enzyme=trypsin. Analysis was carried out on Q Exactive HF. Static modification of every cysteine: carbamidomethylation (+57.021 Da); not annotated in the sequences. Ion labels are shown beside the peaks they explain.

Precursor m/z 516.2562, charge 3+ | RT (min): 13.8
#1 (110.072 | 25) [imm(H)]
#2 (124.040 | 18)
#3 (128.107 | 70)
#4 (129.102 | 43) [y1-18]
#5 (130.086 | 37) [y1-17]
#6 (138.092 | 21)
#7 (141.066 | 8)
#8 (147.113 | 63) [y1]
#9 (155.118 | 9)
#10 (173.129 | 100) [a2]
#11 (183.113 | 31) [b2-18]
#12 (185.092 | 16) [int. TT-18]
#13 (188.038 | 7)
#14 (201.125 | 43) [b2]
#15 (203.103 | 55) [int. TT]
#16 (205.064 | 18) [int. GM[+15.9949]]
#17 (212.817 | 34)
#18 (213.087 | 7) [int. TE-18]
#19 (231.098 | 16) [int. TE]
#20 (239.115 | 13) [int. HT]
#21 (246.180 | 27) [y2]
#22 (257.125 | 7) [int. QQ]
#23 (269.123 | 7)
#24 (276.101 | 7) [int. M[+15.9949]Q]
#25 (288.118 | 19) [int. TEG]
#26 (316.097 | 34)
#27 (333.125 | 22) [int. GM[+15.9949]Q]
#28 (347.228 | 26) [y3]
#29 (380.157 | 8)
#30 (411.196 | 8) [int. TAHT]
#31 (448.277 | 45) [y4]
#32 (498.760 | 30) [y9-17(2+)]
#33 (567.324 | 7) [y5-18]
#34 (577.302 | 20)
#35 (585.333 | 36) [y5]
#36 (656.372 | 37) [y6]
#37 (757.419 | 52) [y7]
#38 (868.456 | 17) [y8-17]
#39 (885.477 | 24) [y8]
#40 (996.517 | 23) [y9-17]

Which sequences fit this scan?
VTEGM[+15.9949]QQTAHTTVK, probability 0.99

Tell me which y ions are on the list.
y1, y2, y3, y4, y5, y6, y7 and y8.

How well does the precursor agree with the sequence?
+0.7 ppm, based on a calculated m/z of 516.2558.

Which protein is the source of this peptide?
Vitellogenin domain-containing protein (DPMN_192633, A0A9D4BFA6), residues 1264 to 1277.

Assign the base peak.
The ion at m/z 173.129 is a2, corresponding to the first 2 residues (VT), charge 1+, minus CO.